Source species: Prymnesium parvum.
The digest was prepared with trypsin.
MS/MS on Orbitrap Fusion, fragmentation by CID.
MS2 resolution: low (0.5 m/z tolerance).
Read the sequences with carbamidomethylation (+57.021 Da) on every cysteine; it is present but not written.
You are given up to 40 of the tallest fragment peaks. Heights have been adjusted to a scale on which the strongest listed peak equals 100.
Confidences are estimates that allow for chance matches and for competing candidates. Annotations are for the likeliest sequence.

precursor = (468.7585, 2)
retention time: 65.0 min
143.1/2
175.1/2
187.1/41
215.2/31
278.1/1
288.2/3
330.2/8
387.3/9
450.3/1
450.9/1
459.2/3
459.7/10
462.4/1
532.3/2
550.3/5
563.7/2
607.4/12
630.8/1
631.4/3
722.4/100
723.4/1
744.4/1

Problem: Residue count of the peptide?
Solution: The peptide has 8 residues.

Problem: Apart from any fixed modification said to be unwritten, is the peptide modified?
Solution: No.

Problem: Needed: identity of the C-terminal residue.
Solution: R, arginine.

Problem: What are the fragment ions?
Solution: {"y1 +R": 175.1, "y2 +L": 288.2, "y3 +V": 387.3, "y5 +GY": 607.4, "y6 +D": 722.4, "b2 +TL": 215.2, "b3 +D": 330.2, "b6-H2O": 631.4, "b7-H2O": 744.4, "a2": 187.1, "precursor-H2O²⁺": 459.7, "y6 isotope": 723.4}

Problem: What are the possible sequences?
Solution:
- TLDGYVLR - near certain